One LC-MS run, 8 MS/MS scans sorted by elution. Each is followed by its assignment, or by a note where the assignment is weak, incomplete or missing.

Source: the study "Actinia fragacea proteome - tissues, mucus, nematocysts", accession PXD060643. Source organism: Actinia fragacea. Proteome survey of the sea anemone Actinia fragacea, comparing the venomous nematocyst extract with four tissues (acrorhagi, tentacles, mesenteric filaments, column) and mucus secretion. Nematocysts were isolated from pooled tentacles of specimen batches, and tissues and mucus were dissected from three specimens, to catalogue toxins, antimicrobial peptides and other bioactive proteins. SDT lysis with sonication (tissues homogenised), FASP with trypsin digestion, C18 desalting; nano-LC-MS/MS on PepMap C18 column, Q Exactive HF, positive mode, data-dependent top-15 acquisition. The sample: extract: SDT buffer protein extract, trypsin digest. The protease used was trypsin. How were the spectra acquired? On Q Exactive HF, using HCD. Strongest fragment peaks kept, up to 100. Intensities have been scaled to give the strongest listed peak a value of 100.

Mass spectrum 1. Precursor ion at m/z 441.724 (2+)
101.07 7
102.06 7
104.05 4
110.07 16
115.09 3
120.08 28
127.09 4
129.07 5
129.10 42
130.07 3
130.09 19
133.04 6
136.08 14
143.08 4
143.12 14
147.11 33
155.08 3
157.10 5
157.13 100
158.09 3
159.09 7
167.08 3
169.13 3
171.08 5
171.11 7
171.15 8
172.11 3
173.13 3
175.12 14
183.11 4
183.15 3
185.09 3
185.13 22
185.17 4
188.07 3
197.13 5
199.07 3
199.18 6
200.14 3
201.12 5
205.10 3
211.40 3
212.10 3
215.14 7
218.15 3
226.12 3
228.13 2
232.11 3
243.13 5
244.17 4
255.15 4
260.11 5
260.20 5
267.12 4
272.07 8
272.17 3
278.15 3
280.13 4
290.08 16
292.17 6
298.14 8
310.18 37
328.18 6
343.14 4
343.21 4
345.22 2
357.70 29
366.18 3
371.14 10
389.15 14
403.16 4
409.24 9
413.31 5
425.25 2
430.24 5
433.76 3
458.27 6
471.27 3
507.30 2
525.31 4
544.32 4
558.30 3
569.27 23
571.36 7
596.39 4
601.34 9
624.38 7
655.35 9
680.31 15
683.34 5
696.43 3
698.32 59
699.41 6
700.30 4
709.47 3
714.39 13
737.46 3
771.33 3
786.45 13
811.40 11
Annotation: {"147.11": "y1 +K", "310.18": "y2 +Y", "409.24": "y3 +V", "569.27": "y4 +C[Carbamidomethyl]", "698.32": "y5 +E", "811.40": "y6 +L", "185.13": "b2 +AL", "129.10": "y1-H2O", "130.09": "y1-NH3", "292.17": "y2-H2O", "680.31": "y5-H2O", "157.13": "a2", "371.14": "internal EC[Carbamidomethyl]V-H2O", "389.15": "internal EC[Carbamidomethyl]V", "403.16": "internal LEC[Carbamidomethyl]", "102.06": "imm. E", "133.04": "imm. C(cam)", "136.08": "imm. Y"}
Candidate sequences:
* ALEC[Carbamidomethyl]VYK (0.99)
Molecular formula: C39H63N9O12S; Protein: Uncharacterized protein LOC116298229 (LOC116298229, A0A6P8I3P0)

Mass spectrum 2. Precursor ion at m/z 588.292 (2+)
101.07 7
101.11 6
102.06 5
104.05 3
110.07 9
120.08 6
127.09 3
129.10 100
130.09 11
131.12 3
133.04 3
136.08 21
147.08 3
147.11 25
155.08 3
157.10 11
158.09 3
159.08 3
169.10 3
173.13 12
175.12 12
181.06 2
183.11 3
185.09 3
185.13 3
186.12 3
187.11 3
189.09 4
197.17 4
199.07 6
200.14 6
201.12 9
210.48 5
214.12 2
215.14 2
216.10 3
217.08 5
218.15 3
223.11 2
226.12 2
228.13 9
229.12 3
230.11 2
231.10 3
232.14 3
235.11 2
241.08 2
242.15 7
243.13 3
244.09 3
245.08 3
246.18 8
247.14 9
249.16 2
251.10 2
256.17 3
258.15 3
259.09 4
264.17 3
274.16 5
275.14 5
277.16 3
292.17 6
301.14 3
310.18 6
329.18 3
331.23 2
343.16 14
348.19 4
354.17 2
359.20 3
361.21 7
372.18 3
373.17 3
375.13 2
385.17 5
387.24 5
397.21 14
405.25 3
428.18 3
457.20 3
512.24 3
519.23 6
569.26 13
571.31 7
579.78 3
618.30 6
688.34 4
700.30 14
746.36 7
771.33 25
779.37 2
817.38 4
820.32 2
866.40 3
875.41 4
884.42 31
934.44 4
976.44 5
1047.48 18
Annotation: {"147.11": "y1 +K", "310.18": "y2 +Y", "397.21": "y3 +S", "512.24": "y4 +D", "569.26": "y5 +G", "700.30": "y6 +M", "771.33": "y7 +A", "884.42": "y8 +L", "1047.48": "y9 +Y", "292.17": "b2 +KY", "405.25": "b3 +L", "779.37": "b7", "866.40": "b8 +S", "129.10": "y1-H2O", "130.09": "y1-NH3", "274.16": "b2-H2O", "275.14": "b2-NH3", "387.24": "b3-H2O", "101.11": "a1", "264.17": "a2", "579.78": "parent-NH3++", "348.19": "internal YLA", "375.13": "internal AMGD", "104.05": "imm. M", "136.08": "imm. Y"}
Candidate sequences:
* KYLAMGDSYK (0.99)
Molecular formula: C53H82N12O16S; Protein: beta-N-acetylhexosaminidase (LOC116300351, A0A6P8IF06)

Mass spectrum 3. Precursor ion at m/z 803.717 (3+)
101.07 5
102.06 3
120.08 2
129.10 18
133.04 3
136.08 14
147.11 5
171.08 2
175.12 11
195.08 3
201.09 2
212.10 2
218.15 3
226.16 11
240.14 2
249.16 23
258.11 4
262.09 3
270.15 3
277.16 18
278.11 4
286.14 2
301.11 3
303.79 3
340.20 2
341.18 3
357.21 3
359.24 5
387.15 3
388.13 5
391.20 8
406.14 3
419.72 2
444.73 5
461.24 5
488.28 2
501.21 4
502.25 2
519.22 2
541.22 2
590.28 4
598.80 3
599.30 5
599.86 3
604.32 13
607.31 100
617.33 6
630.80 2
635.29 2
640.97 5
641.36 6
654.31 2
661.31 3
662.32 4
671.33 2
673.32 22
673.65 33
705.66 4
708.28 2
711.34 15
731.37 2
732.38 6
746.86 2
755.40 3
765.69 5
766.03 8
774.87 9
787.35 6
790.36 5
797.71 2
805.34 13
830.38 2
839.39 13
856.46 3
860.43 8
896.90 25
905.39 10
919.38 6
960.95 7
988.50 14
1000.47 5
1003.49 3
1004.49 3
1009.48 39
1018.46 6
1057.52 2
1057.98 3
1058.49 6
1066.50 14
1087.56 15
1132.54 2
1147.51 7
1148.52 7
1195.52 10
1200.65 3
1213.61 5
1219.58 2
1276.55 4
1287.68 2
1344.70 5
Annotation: {"175.12": "y1 +R", "359.24": "y3 +IA", "488.28": "y4 +E", "617.33": "y5 +E", "444.73": "y7++ +RD", "1213.61": "y10 +PVE", "607.31": "y10++", "774.87": "y13++ +GYD", "839.39": "y14++ +E", "896.90": "y15++ +D", "1009.48": "y17++ +PK", "673.32": "y17+++", "1066.50": "y18++ +N", "711.34": "y18+++", "765.69": "y19+++ +Y", "277.16": "b2 +LY", "391.20": "b3 +N", "731.37": "b6 +PKD", "1195.52": "b10", "1000.47": "y8-NH3", "598.80": "y10-NH3++", "1057.98": "y18-NH3++", "249.16": "a2", "797.71": "parent-NH3+++", "212.10": "internal NP", "226.16": "internal PK", "278.11": "internal YN", "340.20": "internal NPK", "341.18": "internal PKD", "102.06": "imm. E", "136.08": "imm. Y", "599.30": "y10-NH3++ 13C", "673.65": "y17+++ 13C", "732.38": "b6 13C", "766.03": "y19+++ 13C", "1058.49": "y18-NH3++ 13C"}
Candidate sequences:
* LYNPKDEGYDPVERDEEIAR with an M+1 precursor (0.99)
Molecular formula: C104H158N28O38; Protein: Nucleobindin-2-like (LOC116300255, A0A6P8IEY0)

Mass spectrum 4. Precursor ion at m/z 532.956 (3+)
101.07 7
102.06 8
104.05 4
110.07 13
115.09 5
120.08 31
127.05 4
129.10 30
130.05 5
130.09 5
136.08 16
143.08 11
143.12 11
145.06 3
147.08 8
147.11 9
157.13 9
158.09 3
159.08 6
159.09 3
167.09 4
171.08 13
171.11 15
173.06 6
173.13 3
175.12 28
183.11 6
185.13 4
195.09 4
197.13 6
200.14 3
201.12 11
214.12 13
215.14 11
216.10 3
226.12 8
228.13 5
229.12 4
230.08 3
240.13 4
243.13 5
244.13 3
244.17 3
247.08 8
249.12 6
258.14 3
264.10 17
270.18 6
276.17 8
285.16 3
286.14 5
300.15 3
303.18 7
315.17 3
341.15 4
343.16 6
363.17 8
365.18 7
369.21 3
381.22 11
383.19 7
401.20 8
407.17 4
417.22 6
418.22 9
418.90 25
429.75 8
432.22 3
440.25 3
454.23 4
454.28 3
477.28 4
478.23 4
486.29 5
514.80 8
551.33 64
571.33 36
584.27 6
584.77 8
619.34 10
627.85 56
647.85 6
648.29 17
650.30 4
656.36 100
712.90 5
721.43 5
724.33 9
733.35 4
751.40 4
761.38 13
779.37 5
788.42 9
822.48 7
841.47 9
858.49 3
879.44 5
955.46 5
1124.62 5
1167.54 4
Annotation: {"175.12": "y1 +R", "858.49": "y7", "429.75": "y7++", "486.29": "y8++ +L", "514.80": "y9++ +G", "571.33": "y10++ +P[Oxidation]", "627.85": "y11++ +P[Oxidation]", "656.36": "y12++ +G", "712.90": "y13++ +I", "173.06": "b2 +GD", "286.14": "b3 +I", "343.16": "b4 +G", "158.09": "y1-NH3", "841.47": "y7-NH3", "1124.62": "y10-NH3", "619.34": "y11-NH3++", "647.85": "y12-NH3++", "145.06": "a2", "258.14": "a3", "315.17": "a4", "341.15": "internal GP[Oxidation]P[Oxidation]G", "454.23": "internal P[Oxidation]GLP[Oxidation]G", "120.08": "imm. F"}
Candidate sequences:
* GDIGP[Oxidation]P[Oxidation]GLP[Oxidation]GRPFIR (0.65)
* GDIGP[Oxidation]P[Oxidation]GLPGRP[Oxidation]FIR (0.10)
* something unlisted (0.25)

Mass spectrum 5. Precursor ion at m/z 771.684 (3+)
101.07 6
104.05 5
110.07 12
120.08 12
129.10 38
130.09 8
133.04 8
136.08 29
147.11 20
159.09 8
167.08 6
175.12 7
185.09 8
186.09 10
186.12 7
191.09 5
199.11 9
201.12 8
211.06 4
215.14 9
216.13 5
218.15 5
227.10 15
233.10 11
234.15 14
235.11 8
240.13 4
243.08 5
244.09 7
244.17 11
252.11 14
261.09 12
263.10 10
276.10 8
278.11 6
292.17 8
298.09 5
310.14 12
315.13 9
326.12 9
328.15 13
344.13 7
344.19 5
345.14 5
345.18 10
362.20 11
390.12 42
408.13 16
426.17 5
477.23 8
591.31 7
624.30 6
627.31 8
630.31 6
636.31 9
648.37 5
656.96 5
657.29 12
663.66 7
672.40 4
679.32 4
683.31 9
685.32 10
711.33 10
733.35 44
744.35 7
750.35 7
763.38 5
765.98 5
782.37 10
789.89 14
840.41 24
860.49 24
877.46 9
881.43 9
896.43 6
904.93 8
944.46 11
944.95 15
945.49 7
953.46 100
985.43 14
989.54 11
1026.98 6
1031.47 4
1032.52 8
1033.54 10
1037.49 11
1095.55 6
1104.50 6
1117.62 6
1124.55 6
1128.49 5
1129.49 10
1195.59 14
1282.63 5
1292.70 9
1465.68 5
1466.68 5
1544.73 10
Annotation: {"147.11": "y1 +K", "234.15": "y2 +S", "362.20": "y3 +Q", "477.23": "y4 +D", "624.30": "y5 +F", "711.33": "y6 +S", "782.37": "y7 +A", "881.43": "y8 +V", "627.31": "y11++ +RSE", "1465.68": "y13 +PD", "733.35": "y13++", "789.89": "y14++ +L", "840.41": "y15++ +T", "904.93": "y16++ +E", "953.46": "y17++ +P", "1026.98": "y18++ +M[Oxidation]", "261.09": "b2 +EM", "408.13": "b3 +M[Oxidation]", "129.10": "y1-H2O", "130.09": "y1-NH3", "216.13": "y2-H2O", "344.19": "y3-H2O", "345.18": "y3-NH3", "896.43": "y16-NH3++", "944.46": "y17-H2O++", "944.95": "y17-NH3++", "243.08": "b2-H2O", "344.13": "b3-CH4SO", "390.12": "b3-H2O", "233.10": "a2", "750.35": "parent-CH4SO+++", "199.11": "internal PE-CO", "215.14": "internal TL", "227.10": "internal PE", "235.11": "internal SF", "244.09": "internal DQ", "263.10": "internal FD", "310.14": "internal PET-H2O", "328.15": "internal PET", "101.07": "imm. Q", "104.05": "imm. M", "120.08": "imm. F", "1466.68": "y13 13C"}
Candidate sequences:
* EMM[Oxidation]PETLPDRSEVASFDQSK (0.99)
Molecular formula: C96H153N25O37S2; Protein: Microtubule-associated protein futsch-like (LOC116298974, A0A6P8ICI1)

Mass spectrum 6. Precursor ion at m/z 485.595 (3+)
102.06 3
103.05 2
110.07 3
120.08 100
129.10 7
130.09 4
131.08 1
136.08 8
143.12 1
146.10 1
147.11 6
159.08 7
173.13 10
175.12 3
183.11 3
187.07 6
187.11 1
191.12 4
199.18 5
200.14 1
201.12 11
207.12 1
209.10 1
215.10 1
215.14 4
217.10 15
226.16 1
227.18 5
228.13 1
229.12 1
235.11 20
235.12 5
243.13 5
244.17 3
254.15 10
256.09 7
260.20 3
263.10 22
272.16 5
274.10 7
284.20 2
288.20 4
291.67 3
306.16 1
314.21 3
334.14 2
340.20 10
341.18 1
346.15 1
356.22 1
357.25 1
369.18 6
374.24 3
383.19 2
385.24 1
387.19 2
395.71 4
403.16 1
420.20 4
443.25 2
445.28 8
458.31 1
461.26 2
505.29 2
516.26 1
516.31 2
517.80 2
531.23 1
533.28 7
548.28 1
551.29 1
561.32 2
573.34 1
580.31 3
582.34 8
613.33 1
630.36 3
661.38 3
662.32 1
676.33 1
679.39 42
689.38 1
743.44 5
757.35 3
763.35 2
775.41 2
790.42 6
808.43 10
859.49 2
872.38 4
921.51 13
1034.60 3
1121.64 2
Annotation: {"147.11": "y1 +K", "260.20": "y2 +L", "374.24": "y3 +N", "445.28": "y4 +A", "582.34": "y5 +H", "291.67": "y5++", "679.39": "y6 +P", "340.20": "y6++", "808.43": "y7 +E", "921.51": "y8 +L", "461.26": "y8++", "1034.60": "y9 +L", "517.80": "y9++", "1121.64": "y10 +S", "561.32": "y10++", "263.10": "b2 +FD", "334.14": "b3 +A", "129.10": "y1-H2O", "130.09": "y1-NH3", "790.42": "y7-H2O", "395.71": "y7-H2O++", "403.16": "b4-H2O", "235.11": "a2", "131.08": "internal AS-CO", "159.08": "internal AS", "173.13": "internal SL-CO", "183.11": "internal SL-H2O", "187.07": "internal DA", "199.18": "internal LL-CO", "200.14": "internal NL-CO", "201.12": "internal SL", "207.12": "internal PH-CO", "209.10": "internal HA", "215.14": "internal LE-CO", "227.18": "internal LL", "228.13": "internal NL", "235.12": "internal PH", "243.13": "internal LE", "254.15": "internal ASL-H2O", "256.09": "internal DAS-H2O", "272.16": "internal ASL", "274.10": "internal DAS", "306.16": "internal PHA", "314.21": "internal SLL", "356.22": "internal LLE", "385.24": "internal ASLL", "387.19": "internal DASL", "420.20": "internal PHAN", "443.25": "internal SLLE", "533.28": "internal PHANL", "102.06": "imm. E", "110.07": "imm. H", "120.08": "imm. F"}
Candidate sequences:
* FDASLLEPHANLK (0.99)
Molecular formula: C66H103N17O20

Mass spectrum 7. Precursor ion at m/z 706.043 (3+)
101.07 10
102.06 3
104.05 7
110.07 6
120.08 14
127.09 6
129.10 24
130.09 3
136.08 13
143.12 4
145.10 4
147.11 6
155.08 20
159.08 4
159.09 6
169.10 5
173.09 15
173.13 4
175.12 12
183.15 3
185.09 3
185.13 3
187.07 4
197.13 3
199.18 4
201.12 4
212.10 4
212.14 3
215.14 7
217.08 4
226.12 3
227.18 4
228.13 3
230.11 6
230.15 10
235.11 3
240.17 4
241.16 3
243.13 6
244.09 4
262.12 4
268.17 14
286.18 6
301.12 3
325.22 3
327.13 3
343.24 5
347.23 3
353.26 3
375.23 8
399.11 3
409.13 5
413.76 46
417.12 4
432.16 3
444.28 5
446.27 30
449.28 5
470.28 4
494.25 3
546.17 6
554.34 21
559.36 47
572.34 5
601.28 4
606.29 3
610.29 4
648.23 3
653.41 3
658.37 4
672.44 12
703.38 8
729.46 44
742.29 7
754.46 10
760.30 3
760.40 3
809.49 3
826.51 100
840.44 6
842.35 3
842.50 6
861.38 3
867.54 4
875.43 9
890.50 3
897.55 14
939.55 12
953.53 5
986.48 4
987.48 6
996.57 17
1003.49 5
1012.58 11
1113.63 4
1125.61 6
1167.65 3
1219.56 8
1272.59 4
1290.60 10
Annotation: no ion series assigned
Candidate sequences: none found

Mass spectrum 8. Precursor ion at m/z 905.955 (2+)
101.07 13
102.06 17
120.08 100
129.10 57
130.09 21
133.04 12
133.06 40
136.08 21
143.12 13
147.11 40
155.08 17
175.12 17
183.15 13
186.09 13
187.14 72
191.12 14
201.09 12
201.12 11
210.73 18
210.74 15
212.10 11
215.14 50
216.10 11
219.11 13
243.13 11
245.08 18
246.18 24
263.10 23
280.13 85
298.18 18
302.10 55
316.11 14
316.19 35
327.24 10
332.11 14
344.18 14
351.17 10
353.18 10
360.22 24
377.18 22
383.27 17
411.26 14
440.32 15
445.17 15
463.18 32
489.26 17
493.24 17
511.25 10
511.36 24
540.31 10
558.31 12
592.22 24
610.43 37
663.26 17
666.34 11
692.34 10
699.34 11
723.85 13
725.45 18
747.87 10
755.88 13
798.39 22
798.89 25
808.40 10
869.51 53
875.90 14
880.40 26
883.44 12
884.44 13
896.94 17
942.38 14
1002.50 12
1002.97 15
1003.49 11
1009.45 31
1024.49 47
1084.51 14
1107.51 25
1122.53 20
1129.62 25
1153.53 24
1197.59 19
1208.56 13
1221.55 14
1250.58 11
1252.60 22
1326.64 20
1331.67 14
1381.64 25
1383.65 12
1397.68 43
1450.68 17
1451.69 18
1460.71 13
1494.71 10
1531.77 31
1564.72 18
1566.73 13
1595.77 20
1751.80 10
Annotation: {"133.06": "y1 +N", "280.13": "y2 +F", "351.17": "y3 +A", "942.38": "y8", "327.24": "b3 +KVV", "440.32": "b4 +L", "511.36": "b5 +A", "610.43": "b6 +V", "725.45": "b7 +D", "869.51": "b9 +GS", "1129.62": "b11 +PY", "1331.67": "b13 +SD", "666.34": "b13++", "1460.71": "b14 +E", "1531.77": "b15 +A", "263.10": "y2-NH3", "463.18": "y4-NH3", "896.94": "parent-H2O++", "316.11": "internal DEA", "332.11": "internal SDE", "383.27": "internal VVLA", "592.22": "internal PYSDE", "663.26": "internal PYSDEA", "102.06": "imm. E", "120.08": "imm. F", "136.08": "imm. Y"}
Candidate sequences:
* KVVLAVDGSPYSDEAFN (0.90)
Molecular formula: C81H123N19O28; Protein: Uncharacterized protein LOC116304096 (LOC116304096, A0A6P8IR66)